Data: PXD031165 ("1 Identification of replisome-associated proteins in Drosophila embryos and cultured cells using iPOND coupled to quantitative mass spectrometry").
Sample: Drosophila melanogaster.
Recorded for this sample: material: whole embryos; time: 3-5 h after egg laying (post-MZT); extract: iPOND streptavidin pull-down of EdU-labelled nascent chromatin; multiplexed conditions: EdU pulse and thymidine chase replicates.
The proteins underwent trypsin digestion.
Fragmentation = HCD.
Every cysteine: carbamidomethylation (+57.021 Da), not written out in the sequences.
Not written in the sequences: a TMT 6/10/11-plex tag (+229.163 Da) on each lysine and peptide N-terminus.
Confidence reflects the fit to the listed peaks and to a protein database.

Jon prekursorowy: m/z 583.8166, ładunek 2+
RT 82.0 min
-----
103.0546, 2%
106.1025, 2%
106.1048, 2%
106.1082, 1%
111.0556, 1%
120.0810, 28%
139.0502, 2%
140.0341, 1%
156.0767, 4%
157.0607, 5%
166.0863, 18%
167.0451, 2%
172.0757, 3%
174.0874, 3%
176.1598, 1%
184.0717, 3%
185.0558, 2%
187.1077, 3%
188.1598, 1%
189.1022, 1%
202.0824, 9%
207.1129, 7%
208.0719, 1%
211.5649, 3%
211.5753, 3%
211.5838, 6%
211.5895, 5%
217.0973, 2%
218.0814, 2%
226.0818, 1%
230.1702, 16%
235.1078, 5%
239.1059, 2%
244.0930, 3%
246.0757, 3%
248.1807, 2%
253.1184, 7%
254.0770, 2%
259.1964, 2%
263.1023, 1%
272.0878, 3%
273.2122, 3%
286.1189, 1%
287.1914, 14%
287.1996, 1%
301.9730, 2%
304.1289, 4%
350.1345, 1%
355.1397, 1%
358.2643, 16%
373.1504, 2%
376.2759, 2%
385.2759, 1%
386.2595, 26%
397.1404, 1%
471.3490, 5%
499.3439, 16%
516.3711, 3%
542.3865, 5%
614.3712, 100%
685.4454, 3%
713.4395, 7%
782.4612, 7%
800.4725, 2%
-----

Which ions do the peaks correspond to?
166.0863 is y1, 253.1184 is y2, 287.1914 is b1, 386.2595 is b2, 499.3439 is b3, 614.3712 is b4, 713.4395 is b5, 800.4725 is b6, 235.1078 is y2-H2O, 350.1345 is y3-NH3, 782.4612 is b6-H2O, 259.1964 is a1, 358.2643 is a2, 471.3490 is a3, 685.4454 is a5, 174.0874 is SN-CO internal, 184.0717 is SN-H2O internal, 187.1077 is VS internal, 202.0824 is SN internal, 120.0810 is immonium F, 230.1702 is tag ion

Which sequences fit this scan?
GVLDVSNSF
Conf.: 0.99
Could also be: n/a

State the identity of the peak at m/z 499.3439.
m/z 499.3439 is due to b3, that is, the first 3 residues (GVL), charge 1+.

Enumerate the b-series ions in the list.
b1, b2, b3, b4, b5 and b6.

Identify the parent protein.
26S proteasome non-ATPase regulatory subunit 7 (Rpn8, P26270), residues 49 to 57.

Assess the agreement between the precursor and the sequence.
From the calculated m/z, 583.8164, an error of +0.4 ppm follows.